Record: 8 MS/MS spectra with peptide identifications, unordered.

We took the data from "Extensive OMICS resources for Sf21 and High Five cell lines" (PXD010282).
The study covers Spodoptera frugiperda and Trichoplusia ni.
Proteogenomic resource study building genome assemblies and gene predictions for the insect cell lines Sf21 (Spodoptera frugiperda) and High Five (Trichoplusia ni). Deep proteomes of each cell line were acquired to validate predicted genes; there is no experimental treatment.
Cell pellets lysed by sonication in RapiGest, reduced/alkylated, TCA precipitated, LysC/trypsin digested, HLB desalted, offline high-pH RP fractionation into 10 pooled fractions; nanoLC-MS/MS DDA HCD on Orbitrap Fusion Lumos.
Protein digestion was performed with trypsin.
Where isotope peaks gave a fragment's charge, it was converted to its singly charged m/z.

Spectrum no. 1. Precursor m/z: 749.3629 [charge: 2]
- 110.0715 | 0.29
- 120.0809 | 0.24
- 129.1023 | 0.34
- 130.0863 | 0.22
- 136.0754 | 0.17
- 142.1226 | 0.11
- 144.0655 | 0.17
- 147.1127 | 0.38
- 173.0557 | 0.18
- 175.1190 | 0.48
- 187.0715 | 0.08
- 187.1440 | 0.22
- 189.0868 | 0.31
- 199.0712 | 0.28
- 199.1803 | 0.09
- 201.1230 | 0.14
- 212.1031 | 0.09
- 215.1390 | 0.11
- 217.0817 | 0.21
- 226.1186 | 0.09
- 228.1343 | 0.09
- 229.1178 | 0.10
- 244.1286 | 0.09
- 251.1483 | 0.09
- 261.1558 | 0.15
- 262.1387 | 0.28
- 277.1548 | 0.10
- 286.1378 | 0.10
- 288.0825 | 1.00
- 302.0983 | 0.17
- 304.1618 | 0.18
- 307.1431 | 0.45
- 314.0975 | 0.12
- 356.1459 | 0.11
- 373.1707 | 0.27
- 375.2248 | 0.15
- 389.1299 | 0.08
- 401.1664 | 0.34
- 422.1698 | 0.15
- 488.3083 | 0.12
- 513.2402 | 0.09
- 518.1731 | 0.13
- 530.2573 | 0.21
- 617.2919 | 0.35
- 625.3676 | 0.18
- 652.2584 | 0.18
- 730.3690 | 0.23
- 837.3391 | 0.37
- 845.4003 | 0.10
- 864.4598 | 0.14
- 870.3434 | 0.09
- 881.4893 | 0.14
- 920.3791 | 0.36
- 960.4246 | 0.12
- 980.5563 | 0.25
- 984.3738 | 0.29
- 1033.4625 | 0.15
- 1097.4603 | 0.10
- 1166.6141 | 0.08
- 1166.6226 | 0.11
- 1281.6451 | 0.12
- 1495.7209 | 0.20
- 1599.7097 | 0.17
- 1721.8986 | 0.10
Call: DTDGEVQQHLLDK (99%)
Molecular formula: C62H100N18O25; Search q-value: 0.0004; Protein: Calcium-transporting ATPase (LOC113498289, A0A7E5W0D9); Precursor neutral mass: 1496.711 Da
Peak assignments: [(110.0715, "imm H"), (129.1023, "y1-H2O"), (130.0863, "y1-NH3"), (147.1127, "y1"), (189.0868, "a2"), (199.0712, "b2-H2O"), (217.0817, "b2"), (244.1286, "y2-H2O"), (262.1387, "y2"), (286.1378, "internal GEV"), (302.0983, "internal DGE"), (314.0975, "b3-H2O"), (375.2248, "y3"), (389.1299, "b4"), (401.1664, "internal DGEV"), (488.3083, "y4"), (518.1731, "b5"), (625.3676, "y5"), (864.4598, "y7-NH3"), (881.4893, "y7"), (980.5563, "y8"), (1166.6141, "y10"), (1281.6451, "y11")]

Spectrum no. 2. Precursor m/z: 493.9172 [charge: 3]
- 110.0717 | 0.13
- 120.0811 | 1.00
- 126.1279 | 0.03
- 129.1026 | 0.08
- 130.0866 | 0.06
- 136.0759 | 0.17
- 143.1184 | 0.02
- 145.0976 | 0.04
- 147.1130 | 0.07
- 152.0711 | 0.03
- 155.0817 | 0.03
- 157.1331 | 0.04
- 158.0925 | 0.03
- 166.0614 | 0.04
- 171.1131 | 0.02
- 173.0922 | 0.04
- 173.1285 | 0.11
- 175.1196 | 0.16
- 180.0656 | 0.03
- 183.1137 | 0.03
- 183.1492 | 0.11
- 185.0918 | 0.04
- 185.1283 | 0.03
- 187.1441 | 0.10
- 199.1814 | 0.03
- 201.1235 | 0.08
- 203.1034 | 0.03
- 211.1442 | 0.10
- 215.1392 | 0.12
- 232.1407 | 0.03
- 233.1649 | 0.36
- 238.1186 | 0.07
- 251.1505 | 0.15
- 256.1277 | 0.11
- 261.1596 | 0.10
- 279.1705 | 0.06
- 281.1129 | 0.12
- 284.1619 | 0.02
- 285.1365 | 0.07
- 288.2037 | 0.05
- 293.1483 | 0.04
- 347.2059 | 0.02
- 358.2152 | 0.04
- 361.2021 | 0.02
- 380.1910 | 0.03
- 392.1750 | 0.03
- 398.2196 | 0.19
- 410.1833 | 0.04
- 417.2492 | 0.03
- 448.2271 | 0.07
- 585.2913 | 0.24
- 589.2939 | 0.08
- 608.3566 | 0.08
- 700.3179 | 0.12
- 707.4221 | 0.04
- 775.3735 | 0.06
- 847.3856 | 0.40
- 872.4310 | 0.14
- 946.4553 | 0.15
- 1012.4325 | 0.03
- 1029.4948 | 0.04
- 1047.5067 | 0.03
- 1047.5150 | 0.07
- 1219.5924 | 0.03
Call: FLATTVFDHSWR (99%)
Molecular formula: C70H98N18O18; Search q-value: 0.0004; Precursor neutral mass: 1478.730 Da
Peak assignments: [(110.0717, "imm H"), (120.0811, "imm F"), (145.0976, "internal AT-CO"), (155.0817, "internal AT-H2O"), (157.1331, "internal LA-CO"), (158.0925, "y1-NH3"), (173.0922, "internal AT"), (173.1285, "internal TV-CO"), (175.1196, "y1"), (183.1137, "internal TV-H2O"), (185.0918, "internal TT-H2O"), (185.1283, "internal LA"), (201.1235, "internal TV"), (203.1034, "internal TT"), (233.1649, "a2"), (261.1596, "b2"), (293.1483, "y4^2"), (361.2021, "y2"), (448.2271, "y3"), (585.2913, "y4"), (700.3179, "y5"), (847.3856, "y6"), (946.4553, "y7"), (1029.4948, "y8-H2O"), (1047.5067, "y8"), (1219.5924, "y10")]

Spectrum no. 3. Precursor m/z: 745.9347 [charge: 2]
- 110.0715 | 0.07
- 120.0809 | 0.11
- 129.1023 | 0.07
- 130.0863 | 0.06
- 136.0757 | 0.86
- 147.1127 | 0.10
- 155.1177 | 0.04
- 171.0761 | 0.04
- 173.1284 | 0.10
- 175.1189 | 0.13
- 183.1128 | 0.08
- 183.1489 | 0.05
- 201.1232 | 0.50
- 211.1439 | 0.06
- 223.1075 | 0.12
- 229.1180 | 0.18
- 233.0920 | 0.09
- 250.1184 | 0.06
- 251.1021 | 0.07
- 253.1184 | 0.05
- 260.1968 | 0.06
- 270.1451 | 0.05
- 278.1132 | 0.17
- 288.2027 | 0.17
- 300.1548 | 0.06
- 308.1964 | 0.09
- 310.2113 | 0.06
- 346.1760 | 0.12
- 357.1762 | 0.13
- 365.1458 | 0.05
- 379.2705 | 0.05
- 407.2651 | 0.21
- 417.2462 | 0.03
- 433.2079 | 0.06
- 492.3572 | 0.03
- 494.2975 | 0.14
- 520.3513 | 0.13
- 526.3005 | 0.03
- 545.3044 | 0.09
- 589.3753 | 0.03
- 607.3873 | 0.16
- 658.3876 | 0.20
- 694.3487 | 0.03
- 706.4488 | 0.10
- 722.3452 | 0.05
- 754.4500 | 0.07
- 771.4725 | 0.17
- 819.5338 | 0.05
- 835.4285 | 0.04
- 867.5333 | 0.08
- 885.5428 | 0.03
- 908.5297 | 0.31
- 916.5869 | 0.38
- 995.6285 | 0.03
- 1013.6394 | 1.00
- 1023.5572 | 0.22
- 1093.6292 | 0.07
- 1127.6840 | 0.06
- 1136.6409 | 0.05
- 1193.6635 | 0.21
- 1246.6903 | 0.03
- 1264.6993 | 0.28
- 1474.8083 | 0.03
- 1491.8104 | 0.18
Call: LSYNPPLVISFLK (99%)
Molecular formula: C73H115N15O18; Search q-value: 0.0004; Precursor neutral mass: 1489.855 Da
Peak assignments: [(120.0809, "imm F"), (129.1023, "y1-H2O"), (130.0863, "y1-NH3"), (136.0757, "imm Y"), (147.1127, "y1"), (173.1284, "a2"), (183.1128, "b2-H2O"), (183.1489, "internal PL-CO"), (201.1232, "b2"), (211.1439, "internal PL"), (223.1075, "internal SY-CO"), (233.0920, "internal SY-H2O"), (250.1184, "internal YN-CO"), (251.1021, "internal SY"), (260.1968, "y2"), (278.1132, "internal YN"), (308.1964, "internal PPL"), (310.2113, "internal PLV"), (346.1760, "b3-H2O"), (365.1458, "internal SYN"), (407.2651, "y3"), (494.2975, "y4"), (520.3513, "internal PPLVI"), (589.3753, "y5-H2O"), (607.3873, "y5"), (706.4488, "y6"), (819.5338, "y7"), (916.5869, "y8"), (995.6285, "y9-H2O"), (1013.6394, "y9"), (1127.6840, "y10")]

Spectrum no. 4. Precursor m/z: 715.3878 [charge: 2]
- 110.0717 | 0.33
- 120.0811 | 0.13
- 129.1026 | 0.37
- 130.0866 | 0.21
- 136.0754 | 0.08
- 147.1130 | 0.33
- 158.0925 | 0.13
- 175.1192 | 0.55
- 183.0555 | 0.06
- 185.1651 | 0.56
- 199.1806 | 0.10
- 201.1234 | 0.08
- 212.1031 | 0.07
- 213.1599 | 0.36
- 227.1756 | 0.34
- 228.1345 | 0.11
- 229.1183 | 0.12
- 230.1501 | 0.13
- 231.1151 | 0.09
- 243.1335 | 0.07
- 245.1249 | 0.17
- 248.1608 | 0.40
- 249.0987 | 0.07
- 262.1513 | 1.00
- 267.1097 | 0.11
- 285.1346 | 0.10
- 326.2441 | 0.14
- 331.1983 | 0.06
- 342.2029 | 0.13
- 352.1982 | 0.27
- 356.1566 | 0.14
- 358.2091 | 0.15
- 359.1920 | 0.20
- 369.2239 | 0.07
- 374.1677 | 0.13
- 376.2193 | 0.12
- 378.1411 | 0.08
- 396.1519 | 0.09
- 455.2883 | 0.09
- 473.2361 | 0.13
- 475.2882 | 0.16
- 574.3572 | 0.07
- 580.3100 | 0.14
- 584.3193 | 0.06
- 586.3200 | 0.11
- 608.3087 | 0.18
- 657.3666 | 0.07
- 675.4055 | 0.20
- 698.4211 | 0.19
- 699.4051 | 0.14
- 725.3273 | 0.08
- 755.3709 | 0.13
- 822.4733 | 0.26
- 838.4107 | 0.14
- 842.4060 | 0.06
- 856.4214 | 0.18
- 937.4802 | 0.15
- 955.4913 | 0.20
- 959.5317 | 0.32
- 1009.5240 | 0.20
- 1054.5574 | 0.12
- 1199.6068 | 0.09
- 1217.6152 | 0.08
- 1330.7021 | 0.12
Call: VLEEHFTVVQTK (99%)
Molecular formula: C65H104N16O20; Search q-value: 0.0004; Precursor neutral mass: 1428.761 Da
Peak assignments: [(110.0717, "imm H"), (120.0811, "imm F"), (129.1026, "y1-H2O"), (130.0866, "y1-NH3"), (147.1130, "y1"), (185.1651, "a2"), (201.1234, "internal TV"), (213.1599, "b2"), (228.1345, "internal VQ"), (230.1501, "y2-H2O"), (243.1335, "internal LE"), (248.1608, "y2"), (249.0987, "internal EH-H2O"), (267.1097, "internal EH"), (285.1346, "internal HF"), (342.2029, "b3"), (358.2091, "y3-H2O"), (359.1920, "y3-NH3"), (376.2193, "y3"), (378.1411, "internal EEH-H2O"), (396.1519, "internal EEH"), (475.2882, "y4"), (574.3572, "y5"), (580.3100, "a5"), (608.3087, "b5"), (675.4055, "y6"), (755.3709, "b6"), (822.4733, "y7"), (838.4107, "b7-H2O"), (856.4214, "b7"), (937.4802, "b8-H2O"), (955.4913, "b8"), (959.5317, "y8"), (1054.5574, "b9"), (1199.6068, "y10-H2O"), (1217.6152, "y10"), (1330.7021, "y11")]

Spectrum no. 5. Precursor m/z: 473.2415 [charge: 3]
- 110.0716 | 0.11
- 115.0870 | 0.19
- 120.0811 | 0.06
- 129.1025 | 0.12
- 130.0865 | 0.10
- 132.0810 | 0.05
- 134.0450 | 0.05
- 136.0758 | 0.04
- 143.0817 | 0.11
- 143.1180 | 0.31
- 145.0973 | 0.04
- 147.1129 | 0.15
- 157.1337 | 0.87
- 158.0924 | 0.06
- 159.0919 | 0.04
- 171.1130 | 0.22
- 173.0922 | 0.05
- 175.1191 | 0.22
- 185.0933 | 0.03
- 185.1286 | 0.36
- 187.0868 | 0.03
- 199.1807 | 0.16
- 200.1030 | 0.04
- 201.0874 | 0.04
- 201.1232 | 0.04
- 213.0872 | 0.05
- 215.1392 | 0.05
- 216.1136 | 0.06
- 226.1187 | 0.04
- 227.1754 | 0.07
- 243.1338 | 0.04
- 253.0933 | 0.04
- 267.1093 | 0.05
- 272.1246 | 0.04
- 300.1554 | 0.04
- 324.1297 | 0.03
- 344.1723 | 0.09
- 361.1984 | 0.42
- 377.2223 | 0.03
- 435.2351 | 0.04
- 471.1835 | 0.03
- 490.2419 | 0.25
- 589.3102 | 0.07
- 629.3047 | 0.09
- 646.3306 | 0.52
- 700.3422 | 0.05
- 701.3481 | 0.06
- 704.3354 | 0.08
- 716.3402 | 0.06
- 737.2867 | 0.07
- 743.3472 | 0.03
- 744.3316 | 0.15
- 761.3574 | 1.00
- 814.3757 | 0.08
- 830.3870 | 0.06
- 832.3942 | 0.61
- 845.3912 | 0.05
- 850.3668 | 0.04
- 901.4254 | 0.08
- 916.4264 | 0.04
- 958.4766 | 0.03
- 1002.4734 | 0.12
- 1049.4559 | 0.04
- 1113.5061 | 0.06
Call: AALLAQLHEHEAD (90%)
Molecular formula: C61H96N18O21; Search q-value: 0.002; Precursor neutral mass: 1416.703 Da
Peak assignments: [(110.0716, "imm H"), (115.0870, "a2"), (134.0450, "y1"), (143.0817, "b2"), (471.1835, "y4"), (737.2867, "y6"), (850.3668, "y7"), (1049.4559, "y9")]

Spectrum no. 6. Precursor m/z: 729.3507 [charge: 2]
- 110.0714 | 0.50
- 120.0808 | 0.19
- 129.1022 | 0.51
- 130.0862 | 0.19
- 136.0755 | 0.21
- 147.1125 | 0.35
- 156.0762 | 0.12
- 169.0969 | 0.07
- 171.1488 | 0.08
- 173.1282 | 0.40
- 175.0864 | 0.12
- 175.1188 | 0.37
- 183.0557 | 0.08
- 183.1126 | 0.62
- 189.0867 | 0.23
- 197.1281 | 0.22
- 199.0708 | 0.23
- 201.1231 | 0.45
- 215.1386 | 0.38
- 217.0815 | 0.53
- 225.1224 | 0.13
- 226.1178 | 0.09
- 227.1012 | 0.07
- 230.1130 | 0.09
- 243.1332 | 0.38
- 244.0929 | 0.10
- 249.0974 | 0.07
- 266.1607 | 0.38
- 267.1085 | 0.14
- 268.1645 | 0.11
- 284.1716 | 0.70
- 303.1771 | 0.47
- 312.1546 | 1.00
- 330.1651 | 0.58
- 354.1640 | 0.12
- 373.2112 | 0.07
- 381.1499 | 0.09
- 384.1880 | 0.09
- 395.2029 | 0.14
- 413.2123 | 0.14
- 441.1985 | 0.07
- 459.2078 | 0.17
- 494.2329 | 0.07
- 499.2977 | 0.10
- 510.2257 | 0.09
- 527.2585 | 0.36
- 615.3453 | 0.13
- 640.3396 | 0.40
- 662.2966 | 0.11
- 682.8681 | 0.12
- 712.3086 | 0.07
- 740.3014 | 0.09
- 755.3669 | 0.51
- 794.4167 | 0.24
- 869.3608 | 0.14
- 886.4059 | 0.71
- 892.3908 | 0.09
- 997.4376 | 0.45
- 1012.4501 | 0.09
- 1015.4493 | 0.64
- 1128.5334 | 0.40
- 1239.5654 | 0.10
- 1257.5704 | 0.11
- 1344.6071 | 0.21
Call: ISELEMDLNEHK (99%)
Molecular formula: C61H100N16O23S; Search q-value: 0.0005; Protein: Prefoldin subunit 2 (LOC126912952, A0A2H1VM24); Precursor neutral mass: 1456.687 Da
Peak assignments: [(110.0714, "imm H"), (129.1022, "y1-H2O"), (130.0862, "y1-NH3"), (147.1125, "y1"), (173.1282, "a2"), (183.1126, "b2-H2O"), (189.0867, "internal SE-CO"), (199.0708, "internal SE-H2O"), (201.1231, "b2"), (215.1386, "internal EL-CO"), (217.0815, "internal SE"), (225.1224, "internal EL-H2O"), (243.1332, "internal EL"), (244.0929, "internal NE"), (249.0974, "internal EH-H2O"), (266.1607, "y2-H2O"), (267.1085, "internal EH"), (284.1716, "y2"), (312.1546, "b3-H2O"), (330.1651, "b3"), (381.1499, "internal NEH"), (395.2029, "y3-H2O"), (413.2123, "y3"), (459.2078, "internal SELE"), (494.2329, "internal LNEH"), (510.2257, "y4-NH3"), (527.2585, "y4"), (640.3396, "y5"), (755.3669, "y6"), (886.4059, "y7"), (997.4376, "y8-H2O"), (1015.4493, "y8"), (1128.5334, "y9"), (1239.5654, "y10-H2O"), (1257.5704, "y10"), (1344.6071, "y11")]

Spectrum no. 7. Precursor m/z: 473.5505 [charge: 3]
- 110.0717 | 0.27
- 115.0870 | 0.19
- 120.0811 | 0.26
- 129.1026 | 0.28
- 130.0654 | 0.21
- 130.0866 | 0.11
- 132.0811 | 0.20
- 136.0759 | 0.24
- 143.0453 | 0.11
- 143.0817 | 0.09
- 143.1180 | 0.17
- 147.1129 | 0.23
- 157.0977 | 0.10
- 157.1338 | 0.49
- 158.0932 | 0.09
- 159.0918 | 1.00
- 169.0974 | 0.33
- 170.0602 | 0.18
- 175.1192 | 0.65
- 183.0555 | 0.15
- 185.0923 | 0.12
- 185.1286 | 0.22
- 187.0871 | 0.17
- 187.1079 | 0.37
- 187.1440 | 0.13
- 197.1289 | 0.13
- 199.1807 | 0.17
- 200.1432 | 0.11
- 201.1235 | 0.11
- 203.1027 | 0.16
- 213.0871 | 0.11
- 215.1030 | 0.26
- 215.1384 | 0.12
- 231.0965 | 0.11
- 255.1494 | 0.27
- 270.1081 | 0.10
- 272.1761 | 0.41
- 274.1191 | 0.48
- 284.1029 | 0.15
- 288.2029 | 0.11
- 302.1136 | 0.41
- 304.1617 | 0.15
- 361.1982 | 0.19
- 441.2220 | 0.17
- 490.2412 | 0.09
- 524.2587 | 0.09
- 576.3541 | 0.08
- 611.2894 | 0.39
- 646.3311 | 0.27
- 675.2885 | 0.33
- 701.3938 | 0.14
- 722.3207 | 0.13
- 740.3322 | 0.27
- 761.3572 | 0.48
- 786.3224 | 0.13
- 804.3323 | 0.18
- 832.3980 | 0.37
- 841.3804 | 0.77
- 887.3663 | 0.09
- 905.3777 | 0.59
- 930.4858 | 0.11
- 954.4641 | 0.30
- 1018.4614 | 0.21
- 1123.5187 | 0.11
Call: VDWLTESM(+15.99)HER (99%)
Molecular formula: C60H91N17O21S; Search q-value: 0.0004; Protein: Eukaryotic initiation factor 4A (LOC118273207, A0A2H1WDX4); Precursor neutral mass: 1417.630 Da
Peak assignments: [(110.0717, "imm H"), (158.0932, "y1-NH3"), (159.0918, "imm W"), (175.1192, "y1"), (187.1079, "a2"), (215.1030, "b2"), (304.1617, "y2"), (441.2220, "y3"), (524.2587, "y4-CH4SO"), (611.2894, "y5-CH4SO"), (675.2885, "y5"), (740.3322, "y6-CH4SO"), (786.3224, "y6-H2O"), (804.3323, "y6"), (841.3804, "y7-CH4SO"), (887.3663, "y7-H2O"), (905.3777, "y7"), (954.4641, "y8-CH4SO"), (1018.4614, "y8")]

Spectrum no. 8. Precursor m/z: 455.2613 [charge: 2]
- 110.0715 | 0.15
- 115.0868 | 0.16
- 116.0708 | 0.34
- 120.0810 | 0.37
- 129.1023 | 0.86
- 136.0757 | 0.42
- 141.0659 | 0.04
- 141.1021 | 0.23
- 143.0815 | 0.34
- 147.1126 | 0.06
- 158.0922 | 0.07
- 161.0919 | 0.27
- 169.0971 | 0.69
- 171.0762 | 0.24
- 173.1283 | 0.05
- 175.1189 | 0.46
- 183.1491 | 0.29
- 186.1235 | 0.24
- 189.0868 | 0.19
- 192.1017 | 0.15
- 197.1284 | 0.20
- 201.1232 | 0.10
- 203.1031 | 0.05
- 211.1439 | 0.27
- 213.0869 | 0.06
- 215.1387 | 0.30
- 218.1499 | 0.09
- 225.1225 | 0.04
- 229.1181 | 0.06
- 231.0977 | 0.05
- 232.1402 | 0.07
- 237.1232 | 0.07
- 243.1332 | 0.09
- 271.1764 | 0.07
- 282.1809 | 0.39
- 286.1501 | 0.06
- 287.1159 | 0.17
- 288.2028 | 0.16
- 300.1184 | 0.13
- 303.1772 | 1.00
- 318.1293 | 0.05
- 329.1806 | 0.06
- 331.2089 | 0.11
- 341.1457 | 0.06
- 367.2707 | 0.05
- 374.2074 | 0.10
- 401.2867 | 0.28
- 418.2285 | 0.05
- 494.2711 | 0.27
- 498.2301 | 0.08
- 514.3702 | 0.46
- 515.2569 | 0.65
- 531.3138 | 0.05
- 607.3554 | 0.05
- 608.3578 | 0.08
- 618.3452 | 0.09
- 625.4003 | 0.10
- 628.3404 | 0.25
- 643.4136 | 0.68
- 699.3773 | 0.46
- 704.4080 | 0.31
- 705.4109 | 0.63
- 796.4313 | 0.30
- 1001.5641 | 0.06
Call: LPALPDQR (99%)
Molecular formula: C40H68N12O12; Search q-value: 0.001; Protein: SFRICE_022059 (SFRICE_022059, A0A2H1VST5); Precursor neutral mass: 908.508 Da
Peak assignments: [(158.0922, "y1-NH3"), (175.1189, "y1"), (183.1491, "a2"), (211.1439, "b2"), (282.1809, "b3"), (286.1501, "y2-NH3"), (303.1772, "y2"), (341.1457, "internal PDQ"), (498.2301, "y4-NH3"), (515.2569, "y4"), (628.3404, "y5"), (699.3773, "y6"), (796.4313, "y7")]